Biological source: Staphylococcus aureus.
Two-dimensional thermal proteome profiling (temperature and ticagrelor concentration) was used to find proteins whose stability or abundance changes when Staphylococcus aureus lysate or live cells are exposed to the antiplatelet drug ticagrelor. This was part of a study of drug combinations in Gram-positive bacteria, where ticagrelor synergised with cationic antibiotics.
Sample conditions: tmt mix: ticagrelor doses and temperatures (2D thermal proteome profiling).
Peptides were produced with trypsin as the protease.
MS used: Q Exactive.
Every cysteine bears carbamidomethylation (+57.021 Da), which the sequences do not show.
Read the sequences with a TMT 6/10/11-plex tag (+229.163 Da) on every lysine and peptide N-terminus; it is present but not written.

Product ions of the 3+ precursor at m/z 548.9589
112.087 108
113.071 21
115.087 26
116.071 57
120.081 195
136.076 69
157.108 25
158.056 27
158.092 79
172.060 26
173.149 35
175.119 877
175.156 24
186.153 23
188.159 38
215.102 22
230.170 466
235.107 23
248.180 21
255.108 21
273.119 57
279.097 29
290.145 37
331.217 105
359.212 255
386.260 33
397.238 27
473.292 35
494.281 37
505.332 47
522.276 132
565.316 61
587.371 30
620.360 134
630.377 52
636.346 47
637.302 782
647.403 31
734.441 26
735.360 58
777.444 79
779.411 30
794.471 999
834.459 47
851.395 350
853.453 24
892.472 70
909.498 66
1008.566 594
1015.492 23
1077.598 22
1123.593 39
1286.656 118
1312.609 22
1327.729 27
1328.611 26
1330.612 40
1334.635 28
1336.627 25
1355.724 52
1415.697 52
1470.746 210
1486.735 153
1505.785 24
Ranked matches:
1. EYDVDFKDR	0.99
Mods: only the fixed ones | Monoisotopic mass: 1643.8561 Da | Precursor mass error: -0.7 ppm | Matched intensity: 84% | Bond coverage: 8 of 8 | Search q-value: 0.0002 | From protein: Foldase protein PrsA (prsA, P60747) | Organism: Staphylococcus aureus | Residues the ladder does not order: none
Matched peaks:
794.471 y4
175.119 y1
637.302 b3
1008.566 y6
230.170 whole tag
851.395 b5
359.212 b1
1470.746 b8
120.081 imm. F
620.360 internal DFK
522.276 b2
1286.656 y8
112.087 imm. R-17
331.217 a1
777.444 y4-17
158.092 y1-17
892.472 y5-17
136.076 imm. Y
909.498 y5
273.119 y2-17
630.377 y3-17
1355.724 b7
505.332 internal FK
1123.593 y7
290.145 y2
494.281 a2
473.292 internal KD
647.403 y3
279.097 internal YD
1327.729 a7
157.108 y1-18
215.102 internal DV